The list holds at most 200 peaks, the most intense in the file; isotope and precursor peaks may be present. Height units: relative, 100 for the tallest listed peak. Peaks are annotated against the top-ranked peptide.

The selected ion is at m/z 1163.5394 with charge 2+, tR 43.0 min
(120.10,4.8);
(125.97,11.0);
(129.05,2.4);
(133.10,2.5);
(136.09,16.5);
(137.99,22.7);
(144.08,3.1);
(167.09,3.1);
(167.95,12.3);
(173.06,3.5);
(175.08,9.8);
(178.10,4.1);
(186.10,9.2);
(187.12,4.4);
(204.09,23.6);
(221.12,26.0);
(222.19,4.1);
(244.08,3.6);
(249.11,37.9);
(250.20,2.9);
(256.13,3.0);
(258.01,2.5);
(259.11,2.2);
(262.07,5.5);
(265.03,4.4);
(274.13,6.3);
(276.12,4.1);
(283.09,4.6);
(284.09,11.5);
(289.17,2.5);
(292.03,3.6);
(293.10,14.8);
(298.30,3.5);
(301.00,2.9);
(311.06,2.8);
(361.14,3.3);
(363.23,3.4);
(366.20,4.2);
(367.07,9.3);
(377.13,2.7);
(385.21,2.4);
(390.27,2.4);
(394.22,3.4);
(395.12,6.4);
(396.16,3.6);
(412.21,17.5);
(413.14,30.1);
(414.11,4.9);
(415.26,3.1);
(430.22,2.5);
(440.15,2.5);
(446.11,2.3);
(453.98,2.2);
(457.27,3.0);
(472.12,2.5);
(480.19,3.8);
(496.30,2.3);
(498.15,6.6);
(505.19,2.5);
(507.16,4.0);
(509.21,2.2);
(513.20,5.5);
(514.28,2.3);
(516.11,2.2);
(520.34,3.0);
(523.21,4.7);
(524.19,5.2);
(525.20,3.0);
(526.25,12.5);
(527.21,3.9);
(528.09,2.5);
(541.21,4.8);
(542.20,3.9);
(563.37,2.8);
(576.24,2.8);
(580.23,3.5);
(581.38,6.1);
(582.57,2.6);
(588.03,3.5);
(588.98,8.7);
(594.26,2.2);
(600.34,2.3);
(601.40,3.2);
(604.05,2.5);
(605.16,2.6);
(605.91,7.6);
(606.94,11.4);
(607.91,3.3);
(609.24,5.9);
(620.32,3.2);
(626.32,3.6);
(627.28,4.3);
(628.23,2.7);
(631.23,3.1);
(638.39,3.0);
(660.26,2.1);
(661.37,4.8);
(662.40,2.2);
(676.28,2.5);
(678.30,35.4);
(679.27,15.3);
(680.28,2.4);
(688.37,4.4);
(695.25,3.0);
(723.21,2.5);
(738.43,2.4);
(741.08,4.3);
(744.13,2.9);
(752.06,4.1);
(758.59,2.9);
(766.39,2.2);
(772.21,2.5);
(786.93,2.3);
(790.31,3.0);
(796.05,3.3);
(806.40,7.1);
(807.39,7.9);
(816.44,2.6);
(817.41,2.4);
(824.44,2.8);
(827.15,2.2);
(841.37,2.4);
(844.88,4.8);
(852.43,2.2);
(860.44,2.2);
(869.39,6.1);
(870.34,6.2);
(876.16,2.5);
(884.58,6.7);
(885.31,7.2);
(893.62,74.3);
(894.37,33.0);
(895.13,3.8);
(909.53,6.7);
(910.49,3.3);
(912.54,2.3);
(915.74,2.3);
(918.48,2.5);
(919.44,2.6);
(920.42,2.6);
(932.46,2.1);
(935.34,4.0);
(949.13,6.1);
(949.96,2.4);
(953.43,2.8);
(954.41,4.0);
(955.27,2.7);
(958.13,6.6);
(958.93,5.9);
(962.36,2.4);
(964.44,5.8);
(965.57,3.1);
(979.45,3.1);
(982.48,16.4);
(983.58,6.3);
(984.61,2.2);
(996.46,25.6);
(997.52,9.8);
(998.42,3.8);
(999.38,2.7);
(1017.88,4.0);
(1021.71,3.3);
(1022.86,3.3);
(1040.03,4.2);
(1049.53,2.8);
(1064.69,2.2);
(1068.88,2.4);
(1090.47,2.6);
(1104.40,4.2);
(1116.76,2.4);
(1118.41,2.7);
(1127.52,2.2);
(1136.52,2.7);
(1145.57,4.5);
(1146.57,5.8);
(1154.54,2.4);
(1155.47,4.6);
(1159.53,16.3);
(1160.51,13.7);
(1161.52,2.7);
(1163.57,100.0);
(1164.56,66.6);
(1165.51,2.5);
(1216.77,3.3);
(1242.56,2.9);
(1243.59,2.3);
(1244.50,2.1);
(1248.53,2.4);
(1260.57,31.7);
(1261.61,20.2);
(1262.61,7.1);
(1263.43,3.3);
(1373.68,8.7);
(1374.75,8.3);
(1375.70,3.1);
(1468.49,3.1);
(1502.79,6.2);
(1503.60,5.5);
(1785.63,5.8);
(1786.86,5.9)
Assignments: 175.08 y1 +R | 262.07 y2 +S | 361.14 y3 +V | 581.38 y5 +GY | 678.30 y6 +P | 806.40 y7 +K | 909.53 y8 +C | 996.46 y9 +S | 1159.53 y10 +Y | 1260.57 y11 +T | 1373.68 y12 +I | 1502.79 y13 +E | 893.62 y16^2 +PGE | 958.13 y17^2 +E | 249.11 b2 +TF | 412.21 b3 +Y | 541.21 b4 +E | 695.25 b6 +PG | 953.43 b8 +EE | 244.08 y2-H2O | 979.45 y9-NH3 | 1242.56 y11-H2O | 884.58 y16-H2O^2 | 949.13 y17-H2O^2 | 394.22 b3-H2O | 395.12 b3-NH3 | 523.21 b4-H2O | 620.32 b5-H2O | 935.34 b8-H2O | 221.12 a2 | 513.20 a4 | 120.10 F immonium | 136.09 Y immonium | 582.57 y5 isotope | 679.27 y6 isotope | 910.49 y8 isotope | 997.52 y9 isotope | 1160.51 y10 isotope | 1261.61 y11 isotope | 1374.75 y12 isotope | 1503.60 y13 isotope
Peptide call: TFYEPGEEITYSCKPGYVSR - 99%
Modified residues: none
Formula: C105H152N24O34S
Calculated monoisotopic mass: 2325.0623 Da
Precursor mass error: +0.8 ppm
Matched intensity: 36%
Bond coverage: 16 of 19
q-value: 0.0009
Measured neutral mass: 2325.064 Da
Stretches of unproven order: T1-F2, P5-G6, G16-Y17

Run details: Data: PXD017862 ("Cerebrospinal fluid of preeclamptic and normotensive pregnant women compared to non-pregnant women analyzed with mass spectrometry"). This sample is of Homo sapiens origin. The study asks whether pregnancy-related proteins in cerebrospinal fluid are associated with preeclampsia. CSF collected at spinal anesthesia from preeclamptic women, normotensive pregnant women and non-pregnant women was compared by label-free proteomics. Experimental condition: material: cerebrospinal fluid; clinical group: non-pregnant. The sample was digested using trypsin. Mass spectrometer: Orbitrap Fusion Lumos. Fragmentation method: HCD. The fragment scans are low resolution (about ±0.5 m/z).